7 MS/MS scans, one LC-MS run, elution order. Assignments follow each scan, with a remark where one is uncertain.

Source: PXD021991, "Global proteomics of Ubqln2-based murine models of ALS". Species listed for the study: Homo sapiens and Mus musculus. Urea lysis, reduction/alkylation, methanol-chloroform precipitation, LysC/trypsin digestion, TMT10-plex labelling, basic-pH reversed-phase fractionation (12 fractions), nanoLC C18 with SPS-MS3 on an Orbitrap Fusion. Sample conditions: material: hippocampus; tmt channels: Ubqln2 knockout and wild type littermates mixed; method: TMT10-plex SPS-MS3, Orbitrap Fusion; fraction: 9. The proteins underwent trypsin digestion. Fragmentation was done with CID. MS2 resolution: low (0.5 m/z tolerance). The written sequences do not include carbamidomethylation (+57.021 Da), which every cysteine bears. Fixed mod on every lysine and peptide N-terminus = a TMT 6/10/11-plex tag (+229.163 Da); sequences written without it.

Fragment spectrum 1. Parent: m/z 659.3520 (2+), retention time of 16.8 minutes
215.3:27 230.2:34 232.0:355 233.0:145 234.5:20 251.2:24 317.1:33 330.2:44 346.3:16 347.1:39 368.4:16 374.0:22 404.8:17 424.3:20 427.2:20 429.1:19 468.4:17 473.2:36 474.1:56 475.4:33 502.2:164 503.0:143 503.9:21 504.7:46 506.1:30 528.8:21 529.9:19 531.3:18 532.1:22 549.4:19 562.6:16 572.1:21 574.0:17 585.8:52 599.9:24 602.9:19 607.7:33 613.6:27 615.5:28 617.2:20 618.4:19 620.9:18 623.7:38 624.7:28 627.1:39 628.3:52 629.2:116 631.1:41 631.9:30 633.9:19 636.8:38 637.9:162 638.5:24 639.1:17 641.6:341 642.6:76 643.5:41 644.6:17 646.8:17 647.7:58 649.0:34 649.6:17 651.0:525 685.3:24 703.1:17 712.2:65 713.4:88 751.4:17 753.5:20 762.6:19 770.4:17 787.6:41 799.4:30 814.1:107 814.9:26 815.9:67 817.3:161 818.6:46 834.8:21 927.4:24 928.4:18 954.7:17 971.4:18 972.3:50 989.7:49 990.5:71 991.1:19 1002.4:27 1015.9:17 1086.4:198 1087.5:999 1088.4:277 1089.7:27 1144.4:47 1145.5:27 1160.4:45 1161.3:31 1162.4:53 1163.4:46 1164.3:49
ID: SGQPLTGTN[+0.9840]GR
ID confidence: 0.90
Peak annotations: 232.0 y2, 317.1 b1, 347.1 y3, 374.0 b2, 474.1 a3, 502.2 b3, 712.2 b5, 927.4 y9-NH3, 928.4 y9-NH3 isotope, 1086.4 b9

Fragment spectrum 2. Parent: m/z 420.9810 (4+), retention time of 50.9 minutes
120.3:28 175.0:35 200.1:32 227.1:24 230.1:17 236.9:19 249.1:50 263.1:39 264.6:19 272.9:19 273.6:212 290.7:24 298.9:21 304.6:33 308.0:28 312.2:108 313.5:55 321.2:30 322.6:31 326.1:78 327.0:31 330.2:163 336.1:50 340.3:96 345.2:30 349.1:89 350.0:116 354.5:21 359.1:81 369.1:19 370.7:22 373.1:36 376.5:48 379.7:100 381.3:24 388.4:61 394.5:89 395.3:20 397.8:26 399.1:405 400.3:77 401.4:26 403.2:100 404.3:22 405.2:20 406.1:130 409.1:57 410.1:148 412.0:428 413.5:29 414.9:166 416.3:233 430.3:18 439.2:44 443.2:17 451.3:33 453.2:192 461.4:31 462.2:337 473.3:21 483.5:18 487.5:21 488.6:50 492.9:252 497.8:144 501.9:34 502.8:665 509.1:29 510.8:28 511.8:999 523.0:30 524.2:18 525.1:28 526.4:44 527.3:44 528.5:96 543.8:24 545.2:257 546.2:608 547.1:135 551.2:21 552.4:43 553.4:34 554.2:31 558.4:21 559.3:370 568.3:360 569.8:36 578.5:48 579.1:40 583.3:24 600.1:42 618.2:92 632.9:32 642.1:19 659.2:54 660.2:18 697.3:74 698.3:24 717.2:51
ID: ASHTAPQ[+0.9840]VLFSHR
ID confidence: 0.98
Peak annotations: 175.0 y1, 273.6 y4++, 312.2 y2, 330.2 y5++, 349.1 b5++, 379.7 y6++, 399.1 y3, 453.2 b7-H2O++, 462.2 b7++, 492.9 y8++, 502.8 b8-H2O++ or b12+++, 511.8 b8++, 528.5 y9++, 546.2 y4, 547.1 y4 isotope, 559.3 b9-H2O++, 568.3 b9++, 659.2 y5, 660.2 y5 isotope, 697.3 b5, 698.3 b5 isotope

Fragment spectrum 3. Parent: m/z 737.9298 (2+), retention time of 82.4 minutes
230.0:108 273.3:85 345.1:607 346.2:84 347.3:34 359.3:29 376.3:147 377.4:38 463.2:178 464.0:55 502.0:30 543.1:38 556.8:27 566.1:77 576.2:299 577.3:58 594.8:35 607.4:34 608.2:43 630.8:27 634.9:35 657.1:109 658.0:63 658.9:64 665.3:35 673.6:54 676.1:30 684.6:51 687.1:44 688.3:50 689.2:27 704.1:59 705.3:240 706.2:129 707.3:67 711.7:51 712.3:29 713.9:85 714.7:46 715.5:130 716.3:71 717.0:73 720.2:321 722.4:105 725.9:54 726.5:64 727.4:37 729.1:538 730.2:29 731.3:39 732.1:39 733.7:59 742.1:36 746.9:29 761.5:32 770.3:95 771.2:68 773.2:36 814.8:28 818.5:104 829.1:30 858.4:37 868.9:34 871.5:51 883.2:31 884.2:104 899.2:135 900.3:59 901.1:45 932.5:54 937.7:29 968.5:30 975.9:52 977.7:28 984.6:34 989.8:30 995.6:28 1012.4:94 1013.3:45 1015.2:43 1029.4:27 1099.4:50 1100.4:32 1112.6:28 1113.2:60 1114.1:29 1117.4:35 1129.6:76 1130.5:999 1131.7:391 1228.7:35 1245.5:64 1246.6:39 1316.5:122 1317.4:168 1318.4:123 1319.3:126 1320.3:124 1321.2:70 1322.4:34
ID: DPTNIQ[+0.9840]LSK
ID confidence: 0.98
Peak annotations: 345.1 b1, 376.3 y1, 377.4 y1 isotope, 463.2 y2, 464.0 y2 isotope, 543.1 b3, 576.2 y3, 577.3 y3 isotope, 657.1 b4, 705.3 y4, 706.2 y4 isotope, 729.1 prec-H2O++, 770.3 b5, 818.5 y5, 899.2 b6, 900.3 b6 isotope, 1012.4 b7, 1013.3 b7 isotope, 1099.4 b8, 1100.4 b8 isotope, 1112.6 y8-H2O, 1130.5 y8

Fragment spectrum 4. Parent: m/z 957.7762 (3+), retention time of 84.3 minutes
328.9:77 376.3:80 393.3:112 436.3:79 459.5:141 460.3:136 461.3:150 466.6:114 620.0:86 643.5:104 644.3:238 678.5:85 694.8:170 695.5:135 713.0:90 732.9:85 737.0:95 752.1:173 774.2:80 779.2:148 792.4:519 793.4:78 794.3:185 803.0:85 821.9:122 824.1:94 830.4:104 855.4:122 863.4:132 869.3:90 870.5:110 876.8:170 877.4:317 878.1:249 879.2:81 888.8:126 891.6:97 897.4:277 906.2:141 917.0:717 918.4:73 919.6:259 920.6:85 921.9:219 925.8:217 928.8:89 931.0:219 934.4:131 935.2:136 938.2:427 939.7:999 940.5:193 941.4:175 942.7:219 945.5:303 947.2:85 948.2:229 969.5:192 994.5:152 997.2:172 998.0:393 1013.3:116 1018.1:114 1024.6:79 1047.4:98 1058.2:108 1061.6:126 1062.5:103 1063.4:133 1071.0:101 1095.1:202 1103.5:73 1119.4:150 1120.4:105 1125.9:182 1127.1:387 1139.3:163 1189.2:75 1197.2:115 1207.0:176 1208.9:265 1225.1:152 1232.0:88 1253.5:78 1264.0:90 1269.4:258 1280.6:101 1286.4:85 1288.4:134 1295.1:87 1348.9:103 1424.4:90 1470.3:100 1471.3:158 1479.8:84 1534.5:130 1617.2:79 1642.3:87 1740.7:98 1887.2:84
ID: HLVDQM[+15.9949]PDSSDNPAGLAEQCPGMR at M+1
ID confidence: 0.98
Peak annotations: 644.3 y12++, 678.5 b10++, 876.8 b14++, 877.4 y7, 969.5 b6, 998.0 b17++, 1061.6 y9, 1062.5 y9 isotope, 1125.9 b19++, 1197.2 b20-H2O++, 1348.9 b23++

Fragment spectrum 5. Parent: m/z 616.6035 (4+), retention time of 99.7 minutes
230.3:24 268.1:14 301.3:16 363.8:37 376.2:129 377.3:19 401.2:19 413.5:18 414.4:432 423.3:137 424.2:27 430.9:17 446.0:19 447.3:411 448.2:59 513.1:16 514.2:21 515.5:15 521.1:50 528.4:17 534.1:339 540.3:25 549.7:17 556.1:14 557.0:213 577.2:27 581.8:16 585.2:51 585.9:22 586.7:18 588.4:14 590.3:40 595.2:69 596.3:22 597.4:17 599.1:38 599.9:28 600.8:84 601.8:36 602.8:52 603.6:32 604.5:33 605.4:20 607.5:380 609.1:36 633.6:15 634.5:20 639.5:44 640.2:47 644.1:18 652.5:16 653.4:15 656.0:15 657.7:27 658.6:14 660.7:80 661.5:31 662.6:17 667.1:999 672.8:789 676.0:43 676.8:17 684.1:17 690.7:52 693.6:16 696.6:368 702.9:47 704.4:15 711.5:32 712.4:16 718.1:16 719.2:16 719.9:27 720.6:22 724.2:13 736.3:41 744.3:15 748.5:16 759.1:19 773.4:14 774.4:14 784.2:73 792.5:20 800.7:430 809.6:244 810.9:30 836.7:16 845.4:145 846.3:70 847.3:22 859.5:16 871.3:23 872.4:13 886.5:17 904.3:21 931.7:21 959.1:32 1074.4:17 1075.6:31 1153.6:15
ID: SVVQTTPVAGSQSLSSGTVAK at M+1
ID confidence: 0.99
Peak annotations: 376.2 y1, 377.3 y1 isotope, 423.3 b6++, 447.3 y2, 448.2 y2 isotope, 557.0 b9++, 676.0 y12++, 711.5 y13++, 809.6 y15++, 845.4 b6, 846.3 b6 isotope, 959.1 b18++

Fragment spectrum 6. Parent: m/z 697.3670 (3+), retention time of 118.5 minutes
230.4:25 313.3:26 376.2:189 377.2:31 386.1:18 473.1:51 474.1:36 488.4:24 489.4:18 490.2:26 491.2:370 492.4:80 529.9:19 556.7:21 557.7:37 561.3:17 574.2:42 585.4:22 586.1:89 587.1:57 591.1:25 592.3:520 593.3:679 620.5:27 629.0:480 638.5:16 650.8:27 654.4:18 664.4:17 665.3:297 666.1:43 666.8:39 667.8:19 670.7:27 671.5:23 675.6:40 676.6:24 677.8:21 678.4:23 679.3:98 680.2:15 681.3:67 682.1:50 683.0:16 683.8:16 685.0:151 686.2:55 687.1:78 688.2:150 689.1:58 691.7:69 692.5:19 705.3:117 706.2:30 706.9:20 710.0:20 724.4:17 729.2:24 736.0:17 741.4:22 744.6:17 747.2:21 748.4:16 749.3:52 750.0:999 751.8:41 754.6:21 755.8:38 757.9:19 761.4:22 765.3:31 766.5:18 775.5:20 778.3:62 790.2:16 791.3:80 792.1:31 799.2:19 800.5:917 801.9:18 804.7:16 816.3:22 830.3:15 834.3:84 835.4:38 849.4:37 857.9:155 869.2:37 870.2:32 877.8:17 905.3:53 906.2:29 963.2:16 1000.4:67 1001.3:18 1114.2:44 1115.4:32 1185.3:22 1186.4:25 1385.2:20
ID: QDLPN[+0.9840]AMNAAEITDK
ID confidence: 0.75
Other possibilities: Q[+0.9840]DLPNAMNAAEITDK (confidence 0.20); QDLPNAMN[+0.9840]AAEITDK (confidence 0.05)
The doubt is over which residue is modified.
Peak annotations (best match): 376.2 y1, 377.2 y1 isotope, 473.1 b2, 491.2 y2, 492.4 y2 isotope, 557.7 b8++, 586.1 b3, 592.3 y3, 593.3 b9++, 629.0 b10++, 665.3 b4-H2O, 666.1 b4-H2O isotope, 688.2 y4-NH3, 689.1 y4-NH3 isotope, 705.3 y4, 706.2 y4 isotope, 750.0 b12++, 800.5 b13++, 834.3 y5, 835.4 y5 isotope, 857.9 b14++ or y14-H2O++, 905.3 y6, 906.2 y6 isotope, 1000.4 b7, 1001.3 b7 isotope

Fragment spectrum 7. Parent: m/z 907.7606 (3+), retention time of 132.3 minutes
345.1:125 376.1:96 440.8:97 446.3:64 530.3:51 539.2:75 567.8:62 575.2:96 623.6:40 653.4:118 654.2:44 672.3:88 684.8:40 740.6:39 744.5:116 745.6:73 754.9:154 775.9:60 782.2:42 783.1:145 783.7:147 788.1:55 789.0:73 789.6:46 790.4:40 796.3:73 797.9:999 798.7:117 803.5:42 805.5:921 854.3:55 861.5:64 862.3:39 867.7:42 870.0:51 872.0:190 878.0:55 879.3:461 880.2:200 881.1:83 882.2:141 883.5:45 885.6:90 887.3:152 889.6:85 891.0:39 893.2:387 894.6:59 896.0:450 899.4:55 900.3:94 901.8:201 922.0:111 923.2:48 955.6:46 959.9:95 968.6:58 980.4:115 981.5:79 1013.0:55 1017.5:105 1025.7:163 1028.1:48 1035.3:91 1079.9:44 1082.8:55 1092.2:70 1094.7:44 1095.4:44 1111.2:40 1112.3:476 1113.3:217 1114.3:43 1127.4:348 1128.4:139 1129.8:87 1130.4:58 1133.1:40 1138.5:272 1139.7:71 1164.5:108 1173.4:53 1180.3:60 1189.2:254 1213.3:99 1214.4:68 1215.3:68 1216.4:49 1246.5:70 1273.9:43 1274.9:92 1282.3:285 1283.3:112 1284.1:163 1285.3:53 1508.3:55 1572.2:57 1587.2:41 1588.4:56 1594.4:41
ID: DTPENNPDTPFDFTPENYK + a sodium ion in place of a proton (+21.982 Da) (site open)
ID confidence: 0.90
Peak annotations: 345.1 b1, 376.1 y1, 539.2 y2, 672.3 b4, 754.9 y10++, 782.2 y4, 797.9 b12++, 805.5 y11++, 879.3 y5, 880.2 y5 isotope, 900.3 b6, 901.8 prec-H2O+++, 922.0 b14++, 980.4 y6, 981.5 y6 isotope, 1025.7 y15++ or b16-H2O++, 1035.3 b16++, 1082.8 b17-H2O++, 1095.4 b8-NH3, 1112.3 b8, 1113.3 b8 isotope, 1127.4 y7, 1128.4 y7 isotope, 1138.5 y17++, 1164.5 b18-H2O++, 1173.4 b18++, 1189.2 y18++, 1213.3 b9, 1214.4 b9 isotope